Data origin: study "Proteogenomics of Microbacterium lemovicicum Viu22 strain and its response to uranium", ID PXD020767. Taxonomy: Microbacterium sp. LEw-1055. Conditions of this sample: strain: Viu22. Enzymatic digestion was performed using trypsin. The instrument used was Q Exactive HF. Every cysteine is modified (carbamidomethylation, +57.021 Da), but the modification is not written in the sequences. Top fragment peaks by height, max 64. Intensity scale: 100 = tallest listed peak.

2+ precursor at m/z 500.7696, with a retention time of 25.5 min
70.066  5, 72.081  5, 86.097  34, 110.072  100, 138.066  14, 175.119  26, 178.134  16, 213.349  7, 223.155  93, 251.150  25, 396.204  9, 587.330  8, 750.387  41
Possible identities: {"HIYAIGGNR": 0.85}
Modifications: none
Precursor mass error: -0.4 ppm
Explained intensity: 88%
Backbone bonds with an ion: 3 of 8
Measured neutral mass: 999.525 Da
Order taken from the database: H1-I2, A4-N8
What each peak is:
175.12,y1
587.33,y6
750.39,y7
251.15,b2
396.20,b3-H2O
223.16,a2
86.10,L/I immonium
110.07,H immonium